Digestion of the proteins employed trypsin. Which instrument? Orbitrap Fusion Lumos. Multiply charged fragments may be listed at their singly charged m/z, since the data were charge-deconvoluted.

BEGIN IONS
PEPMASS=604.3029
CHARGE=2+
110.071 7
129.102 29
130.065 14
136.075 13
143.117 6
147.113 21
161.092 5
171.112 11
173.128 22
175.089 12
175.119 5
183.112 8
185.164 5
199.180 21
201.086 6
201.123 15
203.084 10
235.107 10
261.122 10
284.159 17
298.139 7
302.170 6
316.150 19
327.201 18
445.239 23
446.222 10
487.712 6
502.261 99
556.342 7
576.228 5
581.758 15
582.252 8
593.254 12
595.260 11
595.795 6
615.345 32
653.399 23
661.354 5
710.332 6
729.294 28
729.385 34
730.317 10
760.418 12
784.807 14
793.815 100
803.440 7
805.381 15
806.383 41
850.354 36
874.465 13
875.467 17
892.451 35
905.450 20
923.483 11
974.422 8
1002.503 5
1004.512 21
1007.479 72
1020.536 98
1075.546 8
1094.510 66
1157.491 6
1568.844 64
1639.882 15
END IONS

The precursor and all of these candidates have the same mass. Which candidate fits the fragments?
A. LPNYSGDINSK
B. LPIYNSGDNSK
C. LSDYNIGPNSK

C, that is, LSDYNIGPNSK. Matched b and y ion counts: 2 for A, 2 for B and 11 for C.

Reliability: high, 99%
Assigned peaks: 147.113 y1 +K | 445.239 y4 +PNS | 502.261 y5 +G | 615.345 y6 +I | 729.385 y7 +N | 892.451 y8 +Y | 1007.479 y9 +D | 1094.510 y10 +S | 201.123 b2 +LS | 316.150 b3 +D | 593.254 b5 +YN | 129.102 y1-H2O | 183.112 b2-H2O | 298.139 b3-H2O | 576.228 b5-NH3 | 173.128 a2 | 136.075 imm(Y)